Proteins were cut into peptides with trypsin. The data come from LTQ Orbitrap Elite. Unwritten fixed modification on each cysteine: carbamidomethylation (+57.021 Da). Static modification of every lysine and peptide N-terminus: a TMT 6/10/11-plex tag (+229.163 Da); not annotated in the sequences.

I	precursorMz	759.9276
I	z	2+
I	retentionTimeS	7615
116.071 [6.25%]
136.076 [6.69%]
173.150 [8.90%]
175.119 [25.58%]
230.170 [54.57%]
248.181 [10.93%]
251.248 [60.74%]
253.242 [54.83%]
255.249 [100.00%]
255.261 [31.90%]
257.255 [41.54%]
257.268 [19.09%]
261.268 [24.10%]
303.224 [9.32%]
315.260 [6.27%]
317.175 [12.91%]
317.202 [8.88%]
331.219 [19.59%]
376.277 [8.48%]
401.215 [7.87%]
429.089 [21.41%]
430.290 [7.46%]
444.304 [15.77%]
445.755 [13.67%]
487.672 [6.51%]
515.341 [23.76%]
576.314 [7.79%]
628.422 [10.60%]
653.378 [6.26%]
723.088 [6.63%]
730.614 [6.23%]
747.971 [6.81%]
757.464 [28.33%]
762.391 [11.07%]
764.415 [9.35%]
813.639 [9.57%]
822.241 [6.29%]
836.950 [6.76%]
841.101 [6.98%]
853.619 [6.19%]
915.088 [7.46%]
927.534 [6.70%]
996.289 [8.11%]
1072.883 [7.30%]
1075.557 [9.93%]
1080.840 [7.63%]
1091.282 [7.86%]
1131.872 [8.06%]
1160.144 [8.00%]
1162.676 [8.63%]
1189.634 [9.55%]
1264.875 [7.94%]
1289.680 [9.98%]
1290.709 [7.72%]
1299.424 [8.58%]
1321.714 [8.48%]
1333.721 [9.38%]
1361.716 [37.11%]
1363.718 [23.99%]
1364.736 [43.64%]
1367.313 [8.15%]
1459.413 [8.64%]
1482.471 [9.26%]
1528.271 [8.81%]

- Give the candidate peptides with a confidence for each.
  TLAIEWASSGVR
Estimated probability: 99%

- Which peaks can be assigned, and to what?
  y1 at 175.119, y6 at 576.314, y7 at 762.391, y10 at 1075.557, b1 at 331.219, b2 at 444.304, b3 at 515.341, b4 at 628.422, b5 at 757.464, y4-NH3 at 401.215, a1 at 303.224, intact tag at 230.170

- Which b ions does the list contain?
  b1, b2, b3, b4 and b5.